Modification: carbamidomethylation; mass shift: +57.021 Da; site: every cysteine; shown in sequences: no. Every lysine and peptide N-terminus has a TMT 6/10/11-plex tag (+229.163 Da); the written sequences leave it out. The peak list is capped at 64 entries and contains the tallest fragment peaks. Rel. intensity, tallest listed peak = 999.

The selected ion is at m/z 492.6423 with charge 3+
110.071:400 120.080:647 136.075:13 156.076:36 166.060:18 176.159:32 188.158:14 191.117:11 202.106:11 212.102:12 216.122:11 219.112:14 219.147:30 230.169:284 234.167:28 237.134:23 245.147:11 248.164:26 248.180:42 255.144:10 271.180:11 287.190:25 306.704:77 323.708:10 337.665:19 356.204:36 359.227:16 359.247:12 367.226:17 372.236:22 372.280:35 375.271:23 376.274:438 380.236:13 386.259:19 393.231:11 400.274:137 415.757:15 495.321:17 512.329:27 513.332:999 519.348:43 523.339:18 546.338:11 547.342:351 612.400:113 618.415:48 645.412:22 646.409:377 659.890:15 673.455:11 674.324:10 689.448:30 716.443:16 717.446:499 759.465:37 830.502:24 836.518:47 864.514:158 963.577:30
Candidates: {"GIFVAFVHK": "confident"}
Mods: only the fixed ones | Calculated mass: 1474.9066 Da | Error: -1.0 ppm | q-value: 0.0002 | Order taken from the database: none
Matched peaks:
110.071 400 imm(H)
120.080 647 imm(F)
136.075 13 ?
156.076 36 ?
166.060 18 ?
176.159 32 ?
188.158 14 ?
191.117 11 int(AF-CO)
202.106 11 ?
212.102 12 ?
216.122 11 ?
219.112 14 int(AF)
219.147 30 ?
230.169 284 tag ion
234.167 28 ?
237.134 23 int(VH)
245.147 11 ?
248.164 26 ?
248.180 42 ?
255.144 10 ?
271.180 11 ?
287.190 25 b(1)
306.704 77 y(3) 2+
323.708 10 ?
337.665 19 ?
356.204 36 ?
359.227 16 ?
359.247 12 y(1)-NH3
367.226 17 ?
372.236 22 ?
372.280 35 a(2)
375.271 23 ?
376.274 438 y(1)
380.236 13 y(4) 2+
386.259 19 ?
393.231 11 ?
400.274 137 b(2)
415.757 15 y(5) 2+
495.321 17 y(2)-H2O
512.329 27 ?
513.332 999 y(2)
519.348 43 a(3)
523.339 18 ?
546.338 11 ?
547.342 351 b(3)
612.400 113 y(3)
618.415 48 a(4)
645.412 22 ?
646.409 377 b(4)
659.890 15 ?
673.455 11 ?
674.324 10 ?
689.448 30 a(5)
716.443 16 ?
717.446 499 b(5)
759.465 37 y(4)
830.502 24 y(5)
836.518 47 a(6)
864.514 158 b(6)
963.577 30 b(7)

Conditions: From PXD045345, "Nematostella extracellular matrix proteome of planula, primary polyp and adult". Sample: Nematostella vectensis. Sample details: material: decellularized mesoglea (extracellular matrix). Protein cleavage by trypsin. Instrument = Q Exactive.